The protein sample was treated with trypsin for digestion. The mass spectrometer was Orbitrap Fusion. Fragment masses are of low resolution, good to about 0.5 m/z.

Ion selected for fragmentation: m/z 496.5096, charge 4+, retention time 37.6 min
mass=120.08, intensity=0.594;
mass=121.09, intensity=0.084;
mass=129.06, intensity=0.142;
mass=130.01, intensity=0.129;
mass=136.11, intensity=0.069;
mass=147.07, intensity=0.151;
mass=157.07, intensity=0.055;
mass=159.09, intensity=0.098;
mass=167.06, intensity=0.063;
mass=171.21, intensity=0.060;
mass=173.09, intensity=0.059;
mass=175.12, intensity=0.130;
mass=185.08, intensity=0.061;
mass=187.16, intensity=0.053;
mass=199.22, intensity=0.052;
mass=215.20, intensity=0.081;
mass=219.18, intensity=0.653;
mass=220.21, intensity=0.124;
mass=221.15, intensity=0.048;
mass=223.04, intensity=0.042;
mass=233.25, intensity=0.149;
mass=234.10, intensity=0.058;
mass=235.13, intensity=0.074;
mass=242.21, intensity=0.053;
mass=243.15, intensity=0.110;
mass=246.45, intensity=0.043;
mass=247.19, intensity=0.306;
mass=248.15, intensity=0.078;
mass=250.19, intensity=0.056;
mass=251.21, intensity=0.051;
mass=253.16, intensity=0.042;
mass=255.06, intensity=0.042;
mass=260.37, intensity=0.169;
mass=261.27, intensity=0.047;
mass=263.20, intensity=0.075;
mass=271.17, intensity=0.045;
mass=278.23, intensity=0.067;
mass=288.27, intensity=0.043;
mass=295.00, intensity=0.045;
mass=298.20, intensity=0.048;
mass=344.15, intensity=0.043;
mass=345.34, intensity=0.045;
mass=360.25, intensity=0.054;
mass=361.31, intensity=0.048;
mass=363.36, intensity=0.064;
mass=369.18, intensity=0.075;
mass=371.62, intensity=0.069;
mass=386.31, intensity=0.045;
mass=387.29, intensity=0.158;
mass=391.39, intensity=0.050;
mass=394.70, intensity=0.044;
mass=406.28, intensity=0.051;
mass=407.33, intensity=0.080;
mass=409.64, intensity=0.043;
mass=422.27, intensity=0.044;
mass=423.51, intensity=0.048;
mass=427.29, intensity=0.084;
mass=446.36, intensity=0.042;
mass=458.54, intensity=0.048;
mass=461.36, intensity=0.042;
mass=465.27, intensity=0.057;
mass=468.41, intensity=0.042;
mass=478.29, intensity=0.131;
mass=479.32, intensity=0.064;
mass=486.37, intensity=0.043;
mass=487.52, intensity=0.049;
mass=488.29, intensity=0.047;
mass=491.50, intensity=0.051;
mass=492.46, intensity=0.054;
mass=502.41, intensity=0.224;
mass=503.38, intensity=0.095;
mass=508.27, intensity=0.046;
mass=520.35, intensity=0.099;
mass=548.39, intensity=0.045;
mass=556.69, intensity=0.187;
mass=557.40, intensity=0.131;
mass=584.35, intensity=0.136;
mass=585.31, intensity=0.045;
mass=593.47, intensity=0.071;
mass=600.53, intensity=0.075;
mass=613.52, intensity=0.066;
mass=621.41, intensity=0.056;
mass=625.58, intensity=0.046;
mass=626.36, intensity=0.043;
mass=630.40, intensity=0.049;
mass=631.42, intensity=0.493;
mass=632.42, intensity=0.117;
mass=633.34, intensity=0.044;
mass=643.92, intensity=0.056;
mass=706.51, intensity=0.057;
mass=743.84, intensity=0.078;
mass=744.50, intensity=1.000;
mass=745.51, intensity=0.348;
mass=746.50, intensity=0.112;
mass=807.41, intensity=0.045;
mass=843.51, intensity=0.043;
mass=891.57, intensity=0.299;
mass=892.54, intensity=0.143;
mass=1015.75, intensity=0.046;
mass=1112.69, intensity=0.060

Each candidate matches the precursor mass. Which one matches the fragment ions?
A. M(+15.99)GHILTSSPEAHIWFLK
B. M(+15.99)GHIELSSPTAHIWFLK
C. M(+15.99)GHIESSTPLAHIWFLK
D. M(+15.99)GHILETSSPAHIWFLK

Pick B, M(+15.99)GHIELSSPTAHIWFLK. Matched ions (b and y): 10 for A, 17 for B, 13 for C and 11 for D.

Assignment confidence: 85%
Also possible: MGH(+15.99)IELSSPTAHIWFLK (confidence 15%)
Fragment matches, assuming the first: 147.07 = y1, 260.37 = y2, 407.33 = y3, 593.47 = y4, 706.51 = y5, 843.51 = y6, 1015.75 = y8, 1112.69 = y9, 600.53 = y10^2+, 584.35 = b5, 129.06 = y1-H2O, 243.15 = y2-NH3, 187.16 = b2-H2O, 427.29 = b8-H2O^2+ or a4, 120.08 = F immonium, 159.09 = W immonium, 585.31 = b5 13C